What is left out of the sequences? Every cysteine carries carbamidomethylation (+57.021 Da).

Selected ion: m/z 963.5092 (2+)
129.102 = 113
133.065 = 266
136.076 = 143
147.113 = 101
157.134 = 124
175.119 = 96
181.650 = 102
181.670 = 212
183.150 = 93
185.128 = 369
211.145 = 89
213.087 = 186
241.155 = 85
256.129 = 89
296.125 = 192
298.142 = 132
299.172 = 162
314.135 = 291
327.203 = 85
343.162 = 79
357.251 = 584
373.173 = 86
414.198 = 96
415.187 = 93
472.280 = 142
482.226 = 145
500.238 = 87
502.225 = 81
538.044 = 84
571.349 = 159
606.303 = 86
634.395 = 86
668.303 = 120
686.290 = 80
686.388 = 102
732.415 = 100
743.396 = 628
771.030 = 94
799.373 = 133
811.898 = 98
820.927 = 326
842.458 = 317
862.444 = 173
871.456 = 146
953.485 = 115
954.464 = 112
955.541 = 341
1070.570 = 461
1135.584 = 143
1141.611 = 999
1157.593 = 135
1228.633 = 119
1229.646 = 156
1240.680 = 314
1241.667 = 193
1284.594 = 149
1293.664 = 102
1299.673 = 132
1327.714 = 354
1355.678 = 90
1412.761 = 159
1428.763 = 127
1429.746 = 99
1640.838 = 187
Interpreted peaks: 129.10 (y_1-H2O), 147.11 (y_1), 157.13 (a_2), 183.15 (internal PI-CO), 185.13 (b_2), 211.15 (internal PI), 213.09 (internal PD), 296.13 (internal TPD-H2O), 314.14 (internal TPD), 357.25 (y_3), 373.17 (internal SVAD), 472.28 (y_4), 500.24 (internal PDTSV), 571.35 (y_5), 743.40 (y_7), 820.93 (y_16(2+)), 842.46 (y_8), 862.44 (y_17-H2O(2+)), 871.46 (y_17(2+)), 955.54 (y_9), 1070.57 (y_10), 1141.61 (y_11), 1240.68 (y_12), 1327.71 (y_13), 1355.68 (b_14), 1428.76 (y_14), 1640.84 (y_16)
Best hit: LATPDTSVADLVGDVDPIK
Est. probability: 99%
Modifications: none
Chemical formula: C84H140N20O31
Calculated monoisotopic mass: 1924.9993 Da
Share of listed intensity explained: 61%
Bonds covered: 14 of 18
Measured neutral mass: 1925.004 Da
Probable second peptide in the scan: DVGAAVLAAYVYSLDNKR (2+), giving 175.12 (y_1), 343.16 (b_4), 414.20 (b_5), 1157.59 (y_9), 1228.63 (y_10), 1299.67 (y_11), 1412.76 (y_12)

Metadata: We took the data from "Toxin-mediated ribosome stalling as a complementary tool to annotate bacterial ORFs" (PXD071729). The sample was prepared from Mycobacterium tuberculosis H37Rv. Digestion was done with trypsin. Instrument for these spectra: Orbitrap Eclipse.